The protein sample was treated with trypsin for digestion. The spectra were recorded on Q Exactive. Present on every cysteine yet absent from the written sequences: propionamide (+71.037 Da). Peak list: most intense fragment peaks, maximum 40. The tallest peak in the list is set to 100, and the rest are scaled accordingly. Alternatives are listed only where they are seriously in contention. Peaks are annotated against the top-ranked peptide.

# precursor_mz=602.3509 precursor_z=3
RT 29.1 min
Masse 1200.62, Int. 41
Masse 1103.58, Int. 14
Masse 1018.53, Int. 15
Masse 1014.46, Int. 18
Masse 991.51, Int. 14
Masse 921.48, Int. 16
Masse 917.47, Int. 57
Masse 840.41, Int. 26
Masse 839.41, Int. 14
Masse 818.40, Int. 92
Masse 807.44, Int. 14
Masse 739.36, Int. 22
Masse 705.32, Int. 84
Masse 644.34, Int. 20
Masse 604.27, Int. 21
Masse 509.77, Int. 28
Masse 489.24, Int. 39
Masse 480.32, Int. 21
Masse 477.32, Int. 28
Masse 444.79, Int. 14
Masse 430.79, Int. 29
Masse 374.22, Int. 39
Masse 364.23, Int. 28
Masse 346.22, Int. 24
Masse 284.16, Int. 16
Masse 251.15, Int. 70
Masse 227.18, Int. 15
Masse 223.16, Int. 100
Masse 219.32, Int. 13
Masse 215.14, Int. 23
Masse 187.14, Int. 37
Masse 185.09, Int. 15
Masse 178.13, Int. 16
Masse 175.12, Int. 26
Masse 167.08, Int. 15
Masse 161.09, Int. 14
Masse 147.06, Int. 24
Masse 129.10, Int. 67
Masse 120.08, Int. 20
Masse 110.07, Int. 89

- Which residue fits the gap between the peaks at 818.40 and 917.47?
  Subtraction gives 99.07, which matches the residue mass of valine (V) (99.07).

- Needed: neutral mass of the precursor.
  A neutral mass of 1804.031 Da follows from (m/z − 1.00728) × 3.

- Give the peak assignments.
  y1 at 175.12, y3 at 374.22, y4 at 489.24, y5 at 604.27, y6 at 705.32, y7 at 818.40, y8 at 917.47, y10 at 1103.58, y11 at 1200.62, b2 at 251.15, b3 at 364.23, b4 at 477.32, b8^2+ at 444.79, b3-H2O at 346.22, a2 at 223.16, internal PS-H2O at 167.08, internal PS at 185.09, internal LT-CO at 187.14, internal LT at 215.14, internal IL at 227.18, internal PSV at 284.16, H immonium at 110.07

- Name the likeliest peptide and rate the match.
  HILLKPSVVLTDDQAR
Conf.: 0.99
Runners-up: none

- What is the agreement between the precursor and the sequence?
  Theoretical m/z 602.3475; mass error +5.6 ppm.

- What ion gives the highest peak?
  The signal at m/z 223.16 is annotated a2: the first 2 residues (HI), charge 1+, minus CO.

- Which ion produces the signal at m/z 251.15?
  m/z 251.15 is identified as b2, representing the first 2 residues (HI), charge 1+.